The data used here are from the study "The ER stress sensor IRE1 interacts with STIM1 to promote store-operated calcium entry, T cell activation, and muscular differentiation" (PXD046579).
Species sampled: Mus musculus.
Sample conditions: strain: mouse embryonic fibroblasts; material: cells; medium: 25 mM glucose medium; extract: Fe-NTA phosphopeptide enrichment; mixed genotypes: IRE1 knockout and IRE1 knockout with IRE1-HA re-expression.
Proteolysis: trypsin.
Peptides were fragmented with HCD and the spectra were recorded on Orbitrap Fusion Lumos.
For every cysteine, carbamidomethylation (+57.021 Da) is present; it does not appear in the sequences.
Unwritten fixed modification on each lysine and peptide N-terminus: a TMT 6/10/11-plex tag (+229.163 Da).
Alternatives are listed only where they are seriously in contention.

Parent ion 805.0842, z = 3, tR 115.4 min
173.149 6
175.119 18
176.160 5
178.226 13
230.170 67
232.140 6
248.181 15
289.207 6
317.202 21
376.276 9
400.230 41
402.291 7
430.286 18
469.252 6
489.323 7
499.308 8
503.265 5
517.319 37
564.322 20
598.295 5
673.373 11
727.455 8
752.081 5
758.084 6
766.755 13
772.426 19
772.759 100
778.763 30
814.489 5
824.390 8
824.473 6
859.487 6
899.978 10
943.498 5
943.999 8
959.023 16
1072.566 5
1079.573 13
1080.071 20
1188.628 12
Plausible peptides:
1. SLSPLSGTTDTKAES(ph)PAGR: 0.99
Modifications: phosphorylation on S15 | Precursor error: +0.2 ppm | Cleavages seen: 10 of 18 | From protein: Apoptotic chromatin condensation inducer in the nucleus (Acin1, Q9JIX8) | Position in protein: 477-495 | Observed mass: 2412.231 Da
Peak labels: y1 = 175.119 | tag ion = 230.170 | y2 = 232.140 | a1 = 289.207 | b1 = 317.202 | y4 = 400.230 | a2 = 402.291 | b2 = 430.286 | y5-H3PO4 = 469.252 | a3 = 489.323 | b3-H2O = 499.308 | b3 = 517.319 | y9-H3PO4²⁺ = 564.322 | y6-H3PO4 = 598.295 | b5 = 727.455 | prec-H3PO4³⁺ = 772.426 | b6 = 814.489 | b13²⁺ = 859.487 | y16-H3PO4²⁺ = 899.978 | y17-H3PO4²⁺ = 943.498 | y17-H3PO4²⁺ 13C = 943.999 | b10 = 1188.628